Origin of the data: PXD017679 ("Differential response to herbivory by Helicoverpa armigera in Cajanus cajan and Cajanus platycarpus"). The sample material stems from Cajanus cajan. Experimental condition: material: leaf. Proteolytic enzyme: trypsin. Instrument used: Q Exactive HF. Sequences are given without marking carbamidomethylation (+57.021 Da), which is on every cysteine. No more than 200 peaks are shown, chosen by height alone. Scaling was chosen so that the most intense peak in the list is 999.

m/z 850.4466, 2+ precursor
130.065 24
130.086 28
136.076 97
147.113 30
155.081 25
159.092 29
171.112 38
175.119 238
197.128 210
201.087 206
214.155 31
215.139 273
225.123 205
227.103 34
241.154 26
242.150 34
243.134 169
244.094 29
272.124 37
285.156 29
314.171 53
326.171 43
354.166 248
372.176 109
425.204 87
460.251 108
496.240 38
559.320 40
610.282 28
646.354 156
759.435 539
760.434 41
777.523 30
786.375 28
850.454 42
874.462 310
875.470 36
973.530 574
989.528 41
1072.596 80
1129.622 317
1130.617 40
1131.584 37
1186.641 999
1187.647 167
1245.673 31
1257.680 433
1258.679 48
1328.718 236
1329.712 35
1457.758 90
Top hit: ELEAAGGVVDLSVGLDR - confident, 99%
Modifications: none
Calculated monoisotopic mass: 1698.8788 Da
Precursor error: -0.1 ppm
Explained intensity: 88%
Cleavages seen: 13 of 16
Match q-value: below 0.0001
Observed mass: 1698.879 Da
Fragment assignments:
- internal GL, 171.11
- y1, 175.12
- internal EA, 201.09
- a2, 215.14
- b2-H2O, 225.12
- b2, 243.13
- internal EAA, 272.12
- internal AGGV, 285.16
- internal LEA, 314.17
- b3-H2O, 354.17
- b3, 372.18
- b4-H2O, 425.20
- y4, 460.25
- b5-H2O, 496.24
- y5, 559.32
- b7-H2O, 610.28
- y6, 646.35
- y7, 759.44
- y7 M+1, 760.43
- y8, 874.46
- y8 M+1, 875.47
- y9, 973.53
- y10, 1072.60
- y11, 1129.62
- y11 M+1, 1130.62
- y12, 1186.64
- y12 M+1, 1187.65
- y13, 1257.68
- y13 M+1, 1258.68
- y14, 1328.72
- y14 M+1, 1329.71
- y15, 1457.76